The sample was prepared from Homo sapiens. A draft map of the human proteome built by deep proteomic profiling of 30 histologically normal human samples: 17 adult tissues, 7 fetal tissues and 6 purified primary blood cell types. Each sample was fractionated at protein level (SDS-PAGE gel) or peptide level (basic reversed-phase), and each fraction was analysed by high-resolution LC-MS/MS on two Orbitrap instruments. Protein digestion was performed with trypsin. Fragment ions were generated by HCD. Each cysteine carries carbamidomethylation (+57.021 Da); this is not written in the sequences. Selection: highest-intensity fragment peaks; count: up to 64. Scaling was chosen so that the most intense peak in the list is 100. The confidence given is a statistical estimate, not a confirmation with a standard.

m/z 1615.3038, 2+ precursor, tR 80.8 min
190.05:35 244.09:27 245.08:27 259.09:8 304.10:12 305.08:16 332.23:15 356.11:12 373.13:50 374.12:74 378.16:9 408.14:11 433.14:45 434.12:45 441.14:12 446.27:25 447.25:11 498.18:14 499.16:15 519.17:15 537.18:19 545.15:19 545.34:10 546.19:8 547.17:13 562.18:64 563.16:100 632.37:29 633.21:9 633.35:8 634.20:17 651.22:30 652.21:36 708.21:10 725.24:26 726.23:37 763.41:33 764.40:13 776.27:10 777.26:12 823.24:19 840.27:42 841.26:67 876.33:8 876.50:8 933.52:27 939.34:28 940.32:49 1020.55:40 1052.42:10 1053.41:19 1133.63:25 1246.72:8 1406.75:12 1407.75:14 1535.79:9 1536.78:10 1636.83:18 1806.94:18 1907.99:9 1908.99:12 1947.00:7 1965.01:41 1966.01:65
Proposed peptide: (carb)-M(ox)NEEYDVIVLGTGLTECILSGIMSVNGKK
Probability correct: 99%
Modifications: carbamylation on the N-terminus and oxidation on M1
Chemical formula: C137H229N35O48S3
Matched intensity: 38%
Bond coverage: 18 of 28
Precursor neutral mass: 3228.593 Da
Order not fixed by the main ion series: M1-V7, V9-L10, G13-L14, G27-K29
Fragment ions: 1966.01 y19 iso1 | 373.13 NEE internal | 940.32 b7 | 1965.01 y19 | 1020.55 y10 | 763.41 y7 | 632.37 y6 | 933.52 y9 | 446.27 y4 | 1133.63 y11 | 1053.41 b8 | 537.18 EEYD internal | 1806.94 y17 | 1636.83 y15 | 332.23 y3 | 1407.75 y13 iso1 | 1406.75 y13 | 1908.99 y18 iso1 | 408.14 EYD internal | 1536.78 y14 iso1 | 545.34 y5 | 1907.99 y18 | 378.16 YDV internal | 1535.79 y14 | 876.50 y8 | 1246.72 y12 | 1947.00 y19-H2O